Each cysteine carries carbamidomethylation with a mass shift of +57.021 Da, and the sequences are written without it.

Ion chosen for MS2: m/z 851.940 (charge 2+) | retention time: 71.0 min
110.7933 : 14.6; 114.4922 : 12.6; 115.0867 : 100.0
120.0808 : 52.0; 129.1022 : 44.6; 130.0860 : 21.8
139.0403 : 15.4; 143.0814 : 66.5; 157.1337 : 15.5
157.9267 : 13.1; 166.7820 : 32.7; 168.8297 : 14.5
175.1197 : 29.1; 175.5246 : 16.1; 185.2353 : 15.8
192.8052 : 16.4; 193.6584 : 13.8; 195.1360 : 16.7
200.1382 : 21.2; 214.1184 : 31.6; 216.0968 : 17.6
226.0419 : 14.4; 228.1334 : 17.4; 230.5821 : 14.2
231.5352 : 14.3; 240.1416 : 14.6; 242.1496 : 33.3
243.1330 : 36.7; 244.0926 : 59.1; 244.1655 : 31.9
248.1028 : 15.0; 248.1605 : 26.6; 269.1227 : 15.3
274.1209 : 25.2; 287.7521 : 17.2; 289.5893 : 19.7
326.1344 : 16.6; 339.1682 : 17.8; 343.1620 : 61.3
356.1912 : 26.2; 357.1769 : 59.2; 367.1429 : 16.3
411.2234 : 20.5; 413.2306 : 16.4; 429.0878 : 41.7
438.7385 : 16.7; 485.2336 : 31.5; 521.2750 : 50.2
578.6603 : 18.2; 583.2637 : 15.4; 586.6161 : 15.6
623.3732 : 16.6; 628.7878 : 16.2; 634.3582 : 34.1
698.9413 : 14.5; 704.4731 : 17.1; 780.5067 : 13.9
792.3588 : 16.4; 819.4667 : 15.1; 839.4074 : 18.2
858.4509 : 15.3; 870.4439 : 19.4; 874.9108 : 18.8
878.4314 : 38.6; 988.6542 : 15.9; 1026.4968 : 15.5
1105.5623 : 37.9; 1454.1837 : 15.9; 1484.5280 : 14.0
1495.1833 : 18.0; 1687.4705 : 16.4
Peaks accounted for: 248.1605 y2 +TK | 521.2750 y4 +CL | 634.3582 y5 +L | 878.4314 y7 +ED | 1105.5623 y9 +NI | 143.0814 b1 +[Carbamyl]-V | 242.1496 b2 +V | 356.1912 b3 +N | 485.2336 b4 +E | 129.1022 y1-H2O | 130.0860 y1-NH3 | 339.1682 b3-NH3 | 115.0867 a1 | 343.1620 VNE internal | 357.1769 NEI internal
What it could be:
#1 [Carbamyl]-VVNEINIEDLCLTK	99%
PTMs: carbamylation on the N-terminus
Chemical formula: C72H123N19O26S
Intensity explained: 37%
Backbone bonds with an ion: 9 of 13
Observed mass: 1701.865 Da

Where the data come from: Sample origin: Homo sapiens. Recorded for this sample: clinical group: histologically normal; time: adult; material: CD4+ T cells; extract: basic reversed-phase peptide fractionation; method: basic reversed-phase fractionation, LTQ Orbitrap Velos; fraction: 12. Proteolysis was carried out with trypsin. Peptides were fragmented with HCD.